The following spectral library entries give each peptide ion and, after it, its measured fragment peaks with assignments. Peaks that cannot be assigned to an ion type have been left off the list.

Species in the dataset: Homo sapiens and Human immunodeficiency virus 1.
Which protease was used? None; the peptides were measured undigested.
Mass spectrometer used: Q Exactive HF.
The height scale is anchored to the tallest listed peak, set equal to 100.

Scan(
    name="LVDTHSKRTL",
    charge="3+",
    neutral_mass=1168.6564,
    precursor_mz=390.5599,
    mz_array=[84.08, 86.10, 110.07, 185.16, 187.11, 189.09, 211.12, 213.16, 215.10, 217.08, 225.10, 233.15, 239.11, 308.14, 326.15, 336.13, 354.14, 441.17, 453.21, 517.35, 586.37, 604.38, 723.43, 741.44, 824.47, 842.48, 939.50, 957.51, 1020.56, 1038.57, 1056.58],
    intensity_array=[1, 76, 11, 45, 1, 2, 1, 7, 3, 1, 1, 1, 6, 1, 1, 3, 4, 2, 2, 9, 3, 41, 14, 53, 13, 62, 25, 100, 3, 20, 88],
    ann=["Imm-K-NH3", "Imm-L/I", "Imm-H", "a2", "int(VD-CO)", "int(DT-CO)", "int(TH-CO)", "b2", "int(VD)", "int(DT)", "int(HS)", "y2", "int(TH)", "int(THS-H2O)", "int(THS)", "int(DTH-H2O)", "int(DTH)", "int(DTHS)", "int(VDTH)", "y4", "y5-H2O", "y5", "y6-H2O", "y6", "y7-H2O", "y7", "y8-H2O", "y8", "b9-H2O", "b9", "y9"]
)
Confidence in the match: 99%

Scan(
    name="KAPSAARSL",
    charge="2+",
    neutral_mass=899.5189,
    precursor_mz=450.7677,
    mz_array=[70.07, 84.08, 86.10, 101.11, 131.08, 157.10, 159.08, 182.13, 183.11, 185.09, 200.14, 446.27, 517.31, 604.34, 683.38, 701.39, 772.43, 900.53],
    intensity_array=[15, 27, 2, 4, 1, 2, 1, 3, 4, 3, 12, 2, 7, 12, 2, 100, 10, 28],
    ann=["Imm-P", "Imm-K-NH3", "Imm-L/I", "a1", "int(SA-CO)", "int(PS-CO)", "int(SA)", "b2-H2O", "b2-NH3", "int(PS)", "b2", "y4", "y5", "y6", "y7-H2O", "y7", "y8", "parent"]
)
Confidence in the match: 99%

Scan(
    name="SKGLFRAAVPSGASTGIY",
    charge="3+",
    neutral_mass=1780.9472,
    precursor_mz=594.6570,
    mz_array=[136.08, 143.12, 171.11, 182.08, 216.13, 242.11, 295.17, 313.15, 400.18, 831.48, 902.56, 930.55, 1153.64, 1171.65, 1214.70, 1242.69, 1311.72, 1329.73, 1412.76, 1430.77, 1459.80, 1469.78, 1487.79, 1572.88, 1600.88],
    intensity_array=[67, 8, 5, 95, 5, 5, 8, 16, 7, 7, 5, 60, 6, 32, 7, 56, 9, 16, 12, 8, 14, 58, 100, 16, 31],
    ann=["Imm-Y", "int(GL-CO)", "int(GL)", "y1", "b2", "int(PSG)", "y2", "int(PSGA)", "int(PSGAS)", "b8", "a9", "b9", "b12-H2O", "b12", "a13", "b13", "b14-H2O", "b14", "b15-H2O", "b15", "a16", "b16-H2O", "b16", "a17", "b17"]
)
Confidence in the match: 99%

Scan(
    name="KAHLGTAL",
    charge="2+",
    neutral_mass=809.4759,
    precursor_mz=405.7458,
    mz_array=[74.06, 84.08, 86.10, 110.07, 132.10, 145.10, 173.09, 200.14, 203.14, 209.10, 251.15, 304.19, 337.20, 343.20, 396.74, 450.28, 507.30, 590.34, 608.35, 651.39, 661.38, 679.39, 810.48],
    intensity_array=[8, 35, 100, 18, 64, 2, 9, 6, 30, 3, 7, 3, 6, 4, 3, 6, 3, 18, 19, 14, 28, 37, 18],
    ann=["Imm-T", "Imm-K-NH3", "Imm-L/I", "Imm-H", "y1", "int(TA-CO)", "int(TA)", "b2", "y2", "int(AH)", "int(HL)", "y3", "b3", "y4-H2O", "parent-H2O^2", "b4", "b5", "b6-H2O", "b6", "a7", "b7-H2O", "b7", "parent"]
)
Confidence in the match: 99%

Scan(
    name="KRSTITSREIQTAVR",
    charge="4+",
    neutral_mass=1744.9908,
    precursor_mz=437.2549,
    mz_array=[175.12, 268.18, 274.19, 345.19, 345.22, 428.26, 446.27, 455.27, 456.26, 473.28, 556.32, 557.30, 558.37, 568.36, 569.34, 571.82, 574.33, 586.37, 1042.56, 1059.59, 1143.61, 1144.68, 1155.65, 1160.64, 1172.67, 1272.74, 1273.72, 1283.71, 1300.73, 1383.77, 1745.99],
    intensity_array=[11, 2, 10, 2, 17, 7, 31, 4, 25, 5, 4, 5, 35, 3, 6, 9, 6, 3, 24, 42, 29, 8, 15, 100, 23, 3, 6, 7, 12, 4, 18],
    ann=["y1", "b2-NH3", "y2", "int(RST)", "y3", "y4-H2O", "y4", "b4-H2O", "b4-NH3", "b4", "y5-H2O", "y5-NH3", "a5", "b5-H2O", "b5-NH3", "y10-H2O^2", "y5", "b5", "b9-NH3", "b9", "y10-NH3", "a10", "b10-NH3", "y10", "b10", "a11", "y11", "b11-NH3", "b11", "b12-H2O", "parent"]
)
Confidence in the match: 99%